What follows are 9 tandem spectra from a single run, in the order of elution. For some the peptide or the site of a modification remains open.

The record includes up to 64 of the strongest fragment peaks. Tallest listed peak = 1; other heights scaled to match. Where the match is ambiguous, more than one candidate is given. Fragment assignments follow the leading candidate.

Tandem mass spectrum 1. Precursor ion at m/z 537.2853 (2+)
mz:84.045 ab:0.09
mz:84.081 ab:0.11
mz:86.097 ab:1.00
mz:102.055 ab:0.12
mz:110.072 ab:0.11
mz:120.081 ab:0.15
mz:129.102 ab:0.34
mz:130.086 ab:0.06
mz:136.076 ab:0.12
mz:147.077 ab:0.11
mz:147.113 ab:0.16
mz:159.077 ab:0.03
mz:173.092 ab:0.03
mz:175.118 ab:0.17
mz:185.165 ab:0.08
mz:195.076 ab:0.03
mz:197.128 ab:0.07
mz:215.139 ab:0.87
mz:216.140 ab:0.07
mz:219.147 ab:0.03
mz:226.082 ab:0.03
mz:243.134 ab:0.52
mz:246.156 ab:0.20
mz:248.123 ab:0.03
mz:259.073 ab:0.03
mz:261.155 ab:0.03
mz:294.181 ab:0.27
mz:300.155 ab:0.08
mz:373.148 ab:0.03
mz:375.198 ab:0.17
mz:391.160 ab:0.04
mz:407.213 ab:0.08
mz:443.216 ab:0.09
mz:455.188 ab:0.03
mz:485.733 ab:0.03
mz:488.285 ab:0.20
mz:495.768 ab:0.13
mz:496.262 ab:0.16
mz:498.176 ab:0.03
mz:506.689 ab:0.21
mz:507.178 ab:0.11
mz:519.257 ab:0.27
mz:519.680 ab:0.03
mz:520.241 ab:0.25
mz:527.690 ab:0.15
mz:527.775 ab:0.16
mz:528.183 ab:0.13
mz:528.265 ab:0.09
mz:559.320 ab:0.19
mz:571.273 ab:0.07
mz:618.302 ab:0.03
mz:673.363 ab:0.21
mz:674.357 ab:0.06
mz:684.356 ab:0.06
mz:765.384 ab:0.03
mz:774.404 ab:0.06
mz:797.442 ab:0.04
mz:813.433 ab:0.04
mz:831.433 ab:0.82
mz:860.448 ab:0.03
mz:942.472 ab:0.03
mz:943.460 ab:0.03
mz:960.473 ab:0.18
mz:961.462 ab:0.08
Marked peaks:
175.12: y1
246.16: y2
375.20: y3
488.29: y4
559.32: y5
673.36: y6
774.40: y7
831.43: y8
960.47: y9
243.13: b2
300.16: b3
407.21: y8-H2O^2
942.47: y9-H2O
215.14: a2
159.08: GT internal
84.05: imm. E-H2O
86.10: imm. L/I
102.06: imm. E
216.14: a2+i
Proposed sequence: LEGTNAIEAR
ID confidence: 99%
Matched intensity: 55%
Cleavages seen: 9 of 9

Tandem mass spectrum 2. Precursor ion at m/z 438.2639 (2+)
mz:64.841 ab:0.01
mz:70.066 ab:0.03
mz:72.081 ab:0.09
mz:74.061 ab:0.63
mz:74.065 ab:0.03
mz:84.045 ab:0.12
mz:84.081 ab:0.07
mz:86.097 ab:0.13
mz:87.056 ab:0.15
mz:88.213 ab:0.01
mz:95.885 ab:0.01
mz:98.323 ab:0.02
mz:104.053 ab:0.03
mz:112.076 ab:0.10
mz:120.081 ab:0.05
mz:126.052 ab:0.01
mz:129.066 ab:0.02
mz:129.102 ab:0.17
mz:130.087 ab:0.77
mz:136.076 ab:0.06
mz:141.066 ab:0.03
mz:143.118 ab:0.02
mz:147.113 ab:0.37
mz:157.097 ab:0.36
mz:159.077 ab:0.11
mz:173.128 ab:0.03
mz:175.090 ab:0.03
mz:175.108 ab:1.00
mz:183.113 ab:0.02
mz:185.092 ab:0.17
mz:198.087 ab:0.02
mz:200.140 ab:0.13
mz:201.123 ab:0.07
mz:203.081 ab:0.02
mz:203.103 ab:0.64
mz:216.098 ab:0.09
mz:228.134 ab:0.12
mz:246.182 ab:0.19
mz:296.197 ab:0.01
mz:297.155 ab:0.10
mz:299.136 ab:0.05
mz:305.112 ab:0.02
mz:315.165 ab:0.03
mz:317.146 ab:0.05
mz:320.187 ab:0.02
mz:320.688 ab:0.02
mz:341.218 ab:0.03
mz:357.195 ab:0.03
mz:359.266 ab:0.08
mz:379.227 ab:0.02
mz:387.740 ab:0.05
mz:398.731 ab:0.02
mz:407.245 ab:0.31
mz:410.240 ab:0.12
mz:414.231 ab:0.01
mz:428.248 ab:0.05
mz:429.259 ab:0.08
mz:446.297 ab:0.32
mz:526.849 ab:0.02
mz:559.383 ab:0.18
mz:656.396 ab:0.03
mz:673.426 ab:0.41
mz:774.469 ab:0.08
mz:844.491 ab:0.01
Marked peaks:
147.11: y1
246.18: y2
359.27: y3
446.30: y4
559.38: y5
673.43: y6
774.47: y7
387.74: y7^2
203.10: b2
317.15: b3
129.10: y1-H2O
130.09: y1-NH3
656.40: y6-NH3
379.23: y7-NH3^2
185.09: b2-H2O
299.14: b3-H2O
74.06: a1
175.11: a2
429.26: prec-H2O^2
173.13: IS-CO internal
183.11: IS-H2O internal
198.09: TN-H2O internal
200.14: NI-CO internal
201.12: IS internal
216.10: TN internal
228.13: NI internal
297.16: NIS-H2O internal
315.17: NIS internal
428.25: NISL internal
72.08: imm. V
84.08: imm. K-NH3
86.10: imm. L/I
87.06: imm. N
Proposed sequence: TTNISLVK
ID confidence: 99%
Matched intensity: 79%
Cleavages seen: 7 of 7

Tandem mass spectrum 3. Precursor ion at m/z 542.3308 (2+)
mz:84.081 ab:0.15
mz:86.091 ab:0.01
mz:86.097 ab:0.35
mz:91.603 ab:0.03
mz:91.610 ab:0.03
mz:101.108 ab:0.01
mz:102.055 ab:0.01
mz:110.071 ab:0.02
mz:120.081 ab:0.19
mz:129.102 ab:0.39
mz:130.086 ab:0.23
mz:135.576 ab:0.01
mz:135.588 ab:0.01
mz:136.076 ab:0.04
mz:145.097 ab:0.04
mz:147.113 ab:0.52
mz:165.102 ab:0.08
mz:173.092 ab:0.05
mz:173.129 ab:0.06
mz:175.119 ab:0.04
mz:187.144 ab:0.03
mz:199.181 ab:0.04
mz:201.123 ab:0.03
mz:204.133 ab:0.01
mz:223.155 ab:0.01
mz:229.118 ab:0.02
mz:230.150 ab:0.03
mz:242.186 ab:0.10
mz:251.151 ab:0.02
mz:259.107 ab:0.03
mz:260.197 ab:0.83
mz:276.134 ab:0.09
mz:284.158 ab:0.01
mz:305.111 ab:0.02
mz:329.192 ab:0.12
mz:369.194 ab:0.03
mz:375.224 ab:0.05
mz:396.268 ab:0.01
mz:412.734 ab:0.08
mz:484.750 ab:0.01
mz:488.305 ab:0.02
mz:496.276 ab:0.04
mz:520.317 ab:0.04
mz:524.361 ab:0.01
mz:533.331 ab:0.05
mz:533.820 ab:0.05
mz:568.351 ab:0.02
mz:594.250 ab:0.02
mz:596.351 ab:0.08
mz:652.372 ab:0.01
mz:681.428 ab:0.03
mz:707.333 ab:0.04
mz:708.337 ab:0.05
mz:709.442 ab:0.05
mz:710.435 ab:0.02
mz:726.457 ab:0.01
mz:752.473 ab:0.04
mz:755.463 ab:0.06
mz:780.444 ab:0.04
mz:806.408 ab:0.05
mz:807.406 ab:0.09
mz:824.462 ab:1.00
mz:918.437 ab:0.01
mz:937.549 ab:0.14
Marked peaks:
147.11: y1
260.20: y2
375.22: y3
488.31: y4
755.46: y7
173.09: b2
329.19: b3
596.35: b6
709.44: b7
824.46: b8
412.73: b8^2
937.55: b9
129.10: y1-H2O
130.09: y1-NH3
242.19: y2-H2O
145.10: a2
533.82: prec-NH3^2
201.12: LD-CO internal
229.12: LD internal
496.28: PGLLD internal
84.08: imm. K-NH3
86.10: imm. L/I
101.11: imm. K
Proposed sequence: TARPGLLDLK
ID confidence: 99%
Matched intensity: 76%
Cleavages seen: 6 of 9

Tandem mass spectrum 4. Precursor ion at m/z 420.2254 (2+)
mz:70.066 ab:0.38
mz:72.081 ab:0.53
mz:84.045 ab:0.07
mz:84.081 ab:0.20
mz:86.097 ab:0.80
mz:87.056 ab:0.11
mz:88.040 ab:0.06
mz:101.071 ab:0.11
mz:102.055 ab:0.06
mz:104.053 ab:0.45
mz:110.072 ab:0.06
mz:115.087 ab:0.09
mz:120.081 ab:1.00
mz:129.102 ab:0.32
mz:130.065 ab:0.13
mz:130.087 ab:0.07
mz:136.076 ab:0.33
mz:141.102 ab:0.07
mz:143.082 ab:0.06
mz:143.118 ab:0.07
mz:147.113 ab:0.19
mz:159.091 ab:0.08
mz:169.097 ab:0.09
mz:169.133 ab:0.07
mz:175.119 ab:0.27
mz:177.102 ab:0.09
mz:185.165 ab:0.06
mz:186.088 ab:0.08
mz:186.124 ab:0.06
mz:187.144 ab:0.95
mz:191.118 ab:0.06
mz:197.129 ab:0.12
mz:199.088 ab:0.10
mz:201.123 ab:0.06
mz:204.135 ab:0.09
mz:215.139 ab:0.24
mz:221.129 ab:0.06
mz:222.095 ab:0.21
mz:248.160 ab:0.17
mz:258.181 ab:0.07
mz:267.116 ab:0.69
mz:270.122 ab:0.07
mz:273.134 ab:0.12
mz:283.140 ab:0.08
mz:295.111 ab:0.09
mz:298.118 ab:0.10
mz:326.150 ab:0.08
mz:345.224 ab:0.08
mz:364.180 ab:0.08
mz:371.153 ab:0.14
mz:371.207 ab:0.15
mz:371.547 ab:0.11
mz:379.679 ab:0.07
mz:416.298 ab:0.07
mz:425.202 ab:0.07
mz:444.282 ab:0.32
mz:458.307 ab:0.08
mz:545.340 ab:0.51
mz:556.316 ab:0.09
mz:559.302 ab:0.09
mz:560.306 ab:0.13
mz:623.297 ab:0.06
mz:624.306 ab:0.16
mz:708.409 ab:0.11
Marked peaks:
175.12: y1
345.22: y3
458.31: y4
545.34: y5
708.41: y6
295.11: b2
267.12: a2
72.08: imm. V
86.10: imm. L/I
104.05: imm. M
136.08: imm. Y
Proposed sequence: MYSLVAR
ID confidence: 98%
Matched intensity: 34%
Cleavages seen: 5 of 6

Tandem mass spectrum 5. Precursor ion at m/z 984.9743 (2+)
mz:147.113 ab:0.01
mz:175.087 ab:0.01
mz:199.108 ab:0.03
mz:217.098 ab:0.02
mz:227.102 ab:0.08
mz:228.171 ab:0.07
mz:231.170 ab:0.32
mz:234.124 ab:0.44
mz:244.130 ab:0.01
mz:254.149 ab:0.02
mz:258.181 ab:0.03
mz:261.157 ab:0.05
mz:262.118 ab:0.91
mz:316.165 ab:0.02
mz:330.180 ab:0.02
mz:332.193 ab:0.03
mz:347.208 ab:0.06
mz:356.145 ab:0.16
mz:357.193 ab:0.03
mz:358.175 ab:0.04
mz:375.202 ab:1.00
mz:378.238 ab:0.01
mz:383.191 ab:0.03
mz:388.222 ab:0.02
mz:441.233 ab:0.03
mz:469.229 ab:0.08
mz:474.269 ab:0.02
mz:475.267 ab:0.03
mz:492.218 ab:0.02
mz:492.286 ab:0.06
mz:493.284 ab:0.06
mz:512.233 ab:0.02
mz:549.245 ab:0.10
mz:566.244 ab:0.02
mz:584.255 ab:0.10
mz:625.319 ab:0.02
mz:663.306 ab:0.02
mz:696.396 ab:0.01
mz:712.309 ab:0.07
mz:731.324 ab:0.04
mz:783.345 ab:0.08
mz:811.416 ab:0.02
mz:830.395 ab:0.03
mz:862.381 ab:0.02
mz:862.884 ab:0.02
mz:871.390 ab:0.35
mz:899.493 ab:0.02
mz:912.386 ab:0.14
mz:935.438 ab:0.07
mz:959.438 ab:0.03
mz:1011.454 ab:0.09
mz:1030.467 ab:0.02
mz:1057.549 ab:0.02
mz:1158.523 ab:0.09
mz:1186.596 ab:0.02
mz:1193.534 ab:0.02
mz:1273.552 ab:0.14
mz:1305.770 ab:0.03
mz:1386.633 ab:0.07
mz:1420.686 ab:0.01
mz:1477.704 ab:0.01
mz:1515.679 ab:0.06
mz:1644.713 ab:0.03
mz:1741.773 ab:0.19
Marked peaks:
147.11: y1
261.16: y2
332.19: y3
492.22: y4
549.25: y5
712.31: y6
783.35: y7
912.39: y8
1011.45: y9
1158.52: y10
1273.55: y11
1386.63: y12
1515.68: y13
1644.71: y14
1741.77: y15
871.39: y15^2
935.44: y16^2
228.17: b2
696.40: b6
811.42: b7
1057.55: b9
1186.60: b10
1420.69: b12
244.13: y2-NH3
862.38: y15-H2O^2
862.88: y15-NH3^2
356.15: PEE internal
469.23: PEEI internal
584.26: PEEID internal
731.32: PEEIDF internal
Proposed sequence: VKPEEIDFVEAYGC(+57.02)ANK
ID confidence: 99%
Matched intensity: 38%
Cleavages seen: 16 of 16

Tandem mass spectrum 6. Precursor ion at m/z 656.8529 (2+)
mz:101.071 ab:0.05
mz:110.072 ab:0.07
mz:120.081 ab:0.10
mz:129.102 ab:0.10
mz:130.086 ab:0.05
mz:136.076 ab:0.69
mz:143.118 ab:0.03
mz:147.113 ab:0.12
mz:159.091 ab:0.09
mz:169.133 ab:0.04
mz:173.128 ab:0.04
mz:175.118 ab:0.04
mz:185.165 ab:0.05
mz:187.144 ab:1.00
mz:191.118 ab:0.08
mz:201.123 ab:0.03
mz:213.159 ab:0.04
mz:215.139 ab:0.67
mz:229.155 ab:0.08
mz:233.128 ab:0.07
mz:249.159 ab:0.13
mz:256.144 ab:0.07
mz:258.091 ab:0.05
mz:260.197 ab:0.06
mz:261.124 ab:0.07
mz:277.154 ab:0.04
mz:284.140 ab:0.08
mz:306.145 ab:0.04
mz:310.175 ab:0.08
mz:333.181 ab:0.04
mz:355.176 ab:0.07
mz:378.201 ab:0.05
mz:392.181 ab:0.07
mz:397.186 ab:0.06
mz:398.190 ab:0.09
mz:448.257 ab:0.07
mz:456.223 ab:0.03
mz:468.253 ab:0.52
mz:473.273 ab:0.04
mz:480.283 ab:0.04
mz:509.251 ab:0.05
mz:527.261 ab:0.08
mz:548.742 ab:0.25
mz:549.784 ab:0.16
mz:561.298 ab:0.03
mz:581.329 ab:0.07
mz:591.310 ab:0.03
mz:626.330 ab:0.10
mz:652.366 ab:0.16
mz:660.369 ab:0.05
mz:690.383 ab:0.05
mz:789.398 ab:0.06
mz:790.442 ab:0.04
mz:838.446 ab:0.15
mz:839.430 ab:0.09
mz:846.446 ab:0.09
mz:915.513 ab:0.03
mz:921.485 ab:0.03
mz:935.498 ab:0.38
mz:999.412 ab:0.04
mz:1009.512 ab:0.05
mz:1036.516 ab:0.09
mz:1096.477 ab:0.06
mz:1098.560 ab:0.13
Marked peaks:
147.11: y1
310.18: y2
480.28: y4
581.33: y5
652.37: y6
838.45: y7
935.50: y8
468.25: y8^2
1098.56: y9
549.78: y9^2
215.14: b2
378.20: b3
129.10: y1-H2O
130.09: y1-NH3
187.14: a2
233.13: YP-CO internal
249.16: IY-CO internal
256.14: PW-CO internal
261.12: YP internal
277.15: IY internal
284.14: PW internal
355.18: PWA internal
456.22: PWAT internal
527.26: PWATA internal
626.33: PWATAV internal
136.08: imm. Y
159.09: imm. W
Proposed sequence: TIYPWATAVYK
ID confidence: 99%
Matched intensity: 70%
Cleavages seen: 8 of 10

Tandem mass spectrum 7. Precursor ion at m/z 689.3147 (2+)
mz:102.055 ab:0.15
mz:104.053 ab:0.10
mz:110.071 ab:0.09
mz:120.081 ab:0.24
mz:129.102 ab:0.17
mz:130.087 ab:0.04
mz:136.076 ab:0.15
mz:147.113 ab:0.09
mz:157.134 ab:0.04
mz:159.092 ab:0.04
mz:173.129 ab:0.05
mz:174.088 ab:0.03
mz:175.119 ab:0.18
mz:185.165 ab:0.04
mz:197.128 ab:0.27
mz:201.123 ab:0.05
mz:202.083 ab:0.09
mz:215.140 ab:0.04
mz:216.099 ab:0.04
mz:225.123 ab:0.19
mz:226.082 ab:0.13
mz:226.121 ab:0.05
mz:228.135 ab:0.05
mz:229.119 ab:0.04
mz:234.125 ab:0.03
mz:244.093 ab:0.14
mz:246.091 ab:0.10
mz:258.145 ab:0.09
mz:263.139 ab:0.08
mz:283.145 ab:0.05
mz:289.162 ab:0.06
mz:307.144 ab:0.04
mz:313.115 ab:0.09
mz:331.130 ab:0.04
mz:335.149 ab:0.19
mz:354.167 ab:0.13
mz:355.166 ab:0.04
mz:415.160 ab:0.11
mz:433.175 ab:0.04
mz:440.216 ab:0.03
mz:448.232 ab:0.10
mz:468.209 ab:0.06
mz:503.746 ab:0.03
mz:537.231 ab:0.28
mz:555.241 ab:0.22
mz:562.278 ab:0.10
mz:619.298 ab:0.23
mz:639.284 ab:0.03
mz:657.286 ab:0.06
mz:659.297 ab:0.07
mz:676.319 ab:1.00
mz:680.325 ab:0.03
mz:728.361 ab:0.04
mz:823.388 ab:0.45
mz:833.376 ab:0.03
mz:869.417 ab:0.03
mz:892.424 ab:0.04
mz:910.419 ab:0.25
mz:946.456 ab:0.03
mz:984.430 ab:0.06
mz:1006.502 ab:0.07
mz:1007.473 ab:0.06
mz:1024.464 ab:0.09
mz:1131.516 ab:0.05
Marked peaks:
175.12: y1
335.15: y2
448.23: y3
562.28: y4
619.30: y5
676.32: y6
823.39: y7
910.42: y8
1024.46: y9
225.12: b2
354.17: b3
468.21: b4
555.24: b5
659.30: y6-NH3
537.23: b5-H2O
197.13: a2
440.22: a4
174.09: NS-CO internal
202.08: NS internal
216.10: EN-CO internal
226.08: EN-H2O internal
228.14: NI internal
244.09: EN internal
102.06: imm. E
120.08: imm. F
Proposed sequence: (-17.03)-QIENSFGGNIC(+57.02)R
ID confidence: 50%
Runners-up: (-17.03)-QIENSFGGNLC(+57.02)R, probability 50%

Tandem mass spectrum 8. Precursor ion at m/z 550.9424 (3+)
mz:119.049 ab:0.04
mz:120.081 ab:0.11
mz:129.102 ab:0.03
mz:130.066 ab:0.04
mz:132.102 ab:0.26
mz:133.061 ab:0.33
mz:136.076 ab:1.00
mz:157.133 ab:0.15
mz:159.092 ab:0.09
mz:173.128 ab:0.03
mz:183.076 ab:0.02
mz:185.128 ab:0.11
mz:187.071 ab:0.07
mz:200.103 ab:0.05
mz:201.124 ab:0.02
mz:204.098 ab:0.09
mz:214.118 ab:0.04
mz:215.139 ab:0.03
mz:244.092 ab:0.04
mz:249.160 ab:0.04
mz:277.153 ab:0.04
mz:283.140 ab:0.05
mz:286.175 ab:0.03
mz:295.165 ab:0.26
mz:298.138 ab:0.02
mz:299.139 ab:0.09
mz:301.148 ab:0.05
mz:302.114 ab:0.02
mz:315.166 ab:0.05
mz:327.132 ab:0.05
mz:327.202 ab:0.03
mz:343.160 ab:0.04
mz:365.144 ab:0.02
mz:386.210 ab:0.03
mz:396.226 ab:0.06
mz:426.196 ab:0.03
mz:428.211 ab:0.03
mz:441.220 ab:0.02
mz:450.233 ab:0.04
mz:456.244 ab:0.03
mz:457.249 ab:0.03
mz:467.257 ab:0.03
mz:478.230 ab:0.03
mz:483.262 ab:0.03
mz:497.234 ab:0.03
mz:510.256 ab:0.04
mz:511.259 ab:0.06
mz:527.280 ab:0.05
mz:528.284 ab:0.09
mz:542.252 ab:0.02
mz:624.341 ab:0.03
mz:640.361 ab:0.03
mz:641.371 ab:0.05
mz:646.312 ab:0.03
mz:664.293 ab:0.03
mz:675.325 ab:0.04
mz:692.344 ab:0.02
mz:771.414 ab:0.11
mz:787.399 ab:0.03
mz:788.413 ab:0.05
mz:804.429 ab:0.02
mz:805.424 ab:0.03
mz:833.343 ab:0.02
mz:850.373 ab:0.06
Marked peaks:
133.06: y1
204.10: y2
201.12: b2
315.17: b3
478.23: b4
664.29: b6
850.37: b7
187.07: y2-NH3
298.14: b3-NH3
833.34: b7-NH3
173.13: a2
450.23: a4
157.13: IA-CO internal
185.13: IA internal
200.10: AQ internal
215.14: TI internal
283.14: AQT-H2O internal
286.18: TIA internal
301.15: AQT internal
302.11: DW internal
365.14: SNY internal
136.08: imm. Y
159.09: imm. W
Proposed sequence: LSNYADWIAQTIAAN
ID confidence: 99%
Matched intensity: 53%
Cleavages seen: 7 of 14

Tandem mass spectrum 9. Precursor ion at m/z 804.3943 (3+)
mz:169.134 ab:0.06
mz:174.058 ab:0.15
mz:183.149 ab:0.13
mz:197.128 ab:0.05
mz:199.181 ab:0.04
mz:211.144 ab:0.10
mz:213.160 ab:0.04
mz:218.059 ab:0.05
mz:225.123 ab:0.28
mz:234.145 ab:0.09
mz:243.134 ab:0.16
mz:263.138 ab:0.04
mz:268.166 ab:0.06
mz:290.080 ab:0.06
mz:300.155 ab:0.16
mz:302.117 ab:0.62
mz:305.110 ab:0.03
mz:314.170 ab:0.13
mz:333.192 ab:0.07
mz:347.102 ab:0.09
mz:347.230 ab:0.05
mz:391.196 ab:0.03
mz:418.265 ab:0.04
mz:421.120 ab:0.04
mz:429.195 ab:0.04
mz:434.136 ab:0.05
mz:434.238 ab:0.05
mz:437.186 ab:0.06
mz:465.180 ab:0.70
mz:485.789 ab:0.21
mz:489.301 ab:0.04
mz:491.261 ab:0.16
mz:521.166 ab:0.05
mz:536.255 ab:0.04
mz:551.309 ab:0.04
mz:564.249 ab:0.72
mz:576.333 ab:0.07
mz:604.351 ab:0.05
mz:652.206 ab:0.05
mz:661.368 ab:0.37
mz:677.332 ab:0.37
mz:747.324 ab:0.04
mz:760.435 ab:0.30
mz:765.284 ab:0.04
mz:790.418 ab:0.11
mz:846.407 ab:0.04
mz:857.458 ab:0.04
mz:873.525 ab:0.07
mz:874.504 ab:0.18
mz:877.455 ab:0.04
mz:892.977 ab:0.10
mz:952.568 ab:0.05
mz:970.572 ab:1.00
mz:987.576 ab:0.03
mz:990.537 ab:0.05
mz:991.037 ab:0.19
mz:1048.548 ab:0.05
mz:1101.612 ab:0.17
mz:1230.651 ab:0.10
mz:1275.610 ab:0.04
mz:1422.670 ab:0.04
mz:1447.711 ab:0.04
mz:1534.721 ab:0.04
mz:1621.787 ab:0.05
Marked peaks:
333.19: y2
434.24: y3
491.26: y4
604.35: y5
661.37: y6
760.44: y7
873.53: y8
970.57: y9
485.79: y9^2
1101.61: y10
551.31: y10^2
1230.65: y11
1447.71: y13
174.06: b1
302.12: b2
465.18: b3
564.25: b4
677.33: b5
790.42: b6
877.46: b7
952.57: y9-H2O
437.19: a3
536.26: a4
183.15: PI-CO internal
211.14: PI internal
213.16: VL internal
218.06: GC(+57.02) internal
263.14: YV internal
290.08: C(+57.02)E internal
347.10: GC(+57.02)E internal
391.20: QYV internal
421.12: C(+57.02)EM internal
434.14: SGC(+57.02)E internal
Proposed sequence: (+42.01)-MQYVLLSSGC(+57.02)EMPIVGLGTWK
ID confidence: 90%
Matched intensity: 73%
Cleavages seen: 18 of 20

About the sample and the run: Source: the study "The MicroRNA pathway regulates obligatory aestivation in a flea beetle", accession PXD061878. The sample derives from Psylliodes chrysocephalus. Sample conditions: material: whole body, adult females (pool of 4). Proteolytic enzyme: trypsin. How were the spectra acquired? On Q Exactive, using HCD.